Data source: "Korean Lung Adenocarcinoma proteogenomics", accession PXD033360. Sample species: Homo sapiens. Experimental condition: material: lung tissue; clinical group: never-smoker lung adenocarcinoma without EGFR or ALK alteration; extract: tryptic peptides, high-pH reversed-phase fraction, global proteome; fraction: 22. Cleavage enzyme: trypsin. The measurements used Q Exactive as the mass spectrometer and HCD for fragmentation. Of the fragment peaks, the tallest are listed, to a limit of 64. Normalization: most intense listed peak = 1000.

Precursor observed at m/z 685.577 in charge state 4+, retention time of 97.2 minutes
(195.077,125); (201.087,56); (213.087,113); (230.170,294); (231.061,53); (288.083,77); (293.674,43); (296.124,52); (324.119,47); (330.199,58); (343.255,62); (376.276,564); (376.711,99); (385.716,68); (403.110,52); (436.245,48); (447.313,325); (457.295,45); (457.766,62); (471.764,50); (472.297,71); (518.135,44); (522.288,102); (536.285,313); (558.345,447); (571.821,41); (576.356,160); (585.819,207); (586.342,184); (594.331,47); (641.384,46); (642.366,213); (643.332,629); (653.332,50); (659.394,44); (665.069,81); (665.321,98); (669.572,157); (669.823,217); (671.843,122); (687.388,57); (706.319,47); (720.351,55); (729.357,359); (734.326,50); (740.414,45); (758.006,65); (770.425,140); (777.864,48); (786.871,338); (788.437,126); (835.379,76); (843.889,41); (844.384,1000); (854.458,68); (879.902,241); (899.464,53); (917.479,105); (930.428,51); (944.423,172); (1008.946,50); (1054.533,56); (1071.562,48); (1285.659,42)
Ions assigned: 376.276 -> y(1), 447.313 -> y(2), 576.356 -> y(3), 343.255 -> b(1), 472.297 -> b(2), 436.245 -> b(5)++, 471.764 -> b(6)++, 1071.562 -> b(7), 536.285 -> b(7)++, 585.819 -> b(8)++, 1285.659 -> b(9), 643.332 -> b(9)++, 671.843 -> b(10)++, 729.357 -> b(11)++, 786.871 -> b(12)++, 844.384 -> b(13)++, 879.902 -> b(14)++, 944.423 -> b(15)++, 1008.946 -> b(16)++, 558.345 -> y(3)-H2O, 659.394 -> y(4)-CH4SO, 788.437 -> y(5)-CH4SO, 917.479 -> y(6)-CH4SO, 740.414 -> b(4)-NH3, 854.458 -> b(5)-NH3, 1054.533 -> b(7)-NH3, 720.351 -> b(11)-H2O++, 777.864 -> b(12)-H2O++, 835.379 -> b(13)-H2O++, 669.572 -> precursor-CH4SO++++, 201.087 -> AE internal, 231.061 -> DD internal, 288.083 -> DGD internal, 403.110 -> DGDD internal, 230.170 -> whole tag, 669.823 -> precursor-CH4SO++++ M+1
Likeliest peptide: [+229.1629]-LERENAEVDGDDDAEEM[+15.9949]EAK[+229.1629] [0.90]
Mods: a TMT 6/10/11-plex tag on the N-terminus, oxidation on M17 and a TMT 6/10/11-plex tag on K20; Molecular formula: C105[13C]8H181N27[15N]2O47S; Monoisotopic mass: 2738.2594 Da; Intensity explained: 76%; Bond coverage: 17 of 19; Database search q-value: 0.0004; Species: Homo sapiens; Neutral mass: 2738.279 Da; Order taken from the database: R3-N5